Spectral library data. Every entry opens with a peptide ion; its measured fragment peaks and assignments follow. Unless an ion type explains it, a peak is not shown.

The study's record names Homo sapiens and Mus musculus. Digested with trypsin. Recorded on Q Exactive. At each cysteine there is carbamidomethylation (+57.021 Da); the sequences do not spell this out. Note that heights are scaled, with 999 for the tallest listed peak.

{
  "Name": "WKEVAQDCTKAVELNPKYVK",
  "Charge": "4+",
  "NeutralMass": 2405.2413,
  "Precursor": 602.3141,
  "mz_array": [298.155,315.179,409.243,517.279,634.392,740.723,748.421,775.430,832.935,861.519,896.974,932.486,982.008,990.554,1160.655],
  "intensity_array": [953,211,333,190,999,335,480,370,514,439,340,758,250,270,248],
  "ann": ["b2-NH3","b2","y3","y13³⁺","y5","y19³⁺","y6","y13²⁺","y14²⁺","y7","y15²⁺","y16²⁺","y17²⁺","y8","y10"]
}
How sure: good, 90%

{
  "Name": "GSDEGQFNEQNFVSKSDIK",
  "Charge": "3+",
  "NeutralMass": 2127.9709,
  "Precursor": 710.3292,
  "mz_array": [147.113,185.056,186.087,203.066,217.081,242.076,242.187,244.092,245.075,260.086,260.196,262.119,302.098,361.136,371.118,375.223,389.131,391.161,418.194,453.266,462.254,574.802,583.313,590.353,638.830,677.383,696.345,704.857,769.885,776.449,778.387,833.907,862.413,870.929,923.515,926.445,992.970,1036.498,1037.553,1148.596,1165.632,1294.669,1408.697,1555.768],
  "intensity_array": [563,197,293,116,226,768,109,81,495,254,999,179,125,79,163,106,133,93,177,75,302,93,91,130,85,636,95,315,128,404,632,200,169,528,229,88,140,81,325,142,197,111,169,82],
  "ann": ["y1","SD-H2O internal","GQ internal","SD internal","DE-CO internal","b3-H2O","y2-H2O","NE internal","DE internal","b3","y2","FN internal","DEG internal","a4","b4-H2O","y3","b4","FNE internal","SKSD internal","y8-H2O²⁺","y4","y10-NH3²⁺","y10²⁺","y5","y11-H2O²⁺","y6","y12-NH3²⁺","y12²⁺","y13-NH3²⁺","y7","y13²⁺","y14-NH3²⁺","y15-NH3²⁺","y15²⁺","y8","y16-H2O²⁺","y17²⁺","y18²⁺","y9","y10-NH3","y10","y11","y12","y13"]
}
How sure: firm, 99%

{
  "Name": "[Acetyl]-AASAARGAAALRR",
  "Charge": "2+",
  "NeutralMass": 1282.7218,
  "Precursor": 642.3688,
  "mz_array": [112.087,157.097,157.108,157.133,158.093,175.119,185.092,185.128,244.128,254.113,325.151,506.811,541.312,555.310,570.301,633.363,633.857,714.443,840.435,953.521,1092.586,1109.616],
  "intensity_array": [36,19,35,26,29,856,32,15,21,13,28,13,22,113,39,492,999,22,14,28,32,298],
  "ann": ["Imm-R-NH3","a2","y1-H2O","AL-CO internal","y1-NH3","y1","b2","AL internal","a3","b3-H2O","b4-H2O","y10²⁺","y11-H2O²⁺","b12²⁺","b6","precursor-H2O²⁺","precursor-NH3²⁺","y7","b10","b11","b12-NH3","b12"]
}
How sure: good, 90%

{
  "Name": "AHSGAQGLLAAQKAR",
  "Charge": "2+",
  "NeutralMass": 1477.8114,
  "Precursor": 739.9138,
  "mz_array": [110.072,175.119,181.108,209.103,296.133,424.192,635.866,644.381,695.384,704.392,730.907,757.467,927.564,1055.623,1183.688,1270.710],
  "intensity_array": [117,121,183,999,121,167,192,234,101,249,198,210,295,163,232,659],
  "ann": ["Imm-H","y1","a2","b2","b3","b5","y13²⁺","y6","y14-H2O²⁺","y14²⁺","precursor-H2O²⁺","y7","y9","y10","y12","y13"]
}
How sure: firm, 99%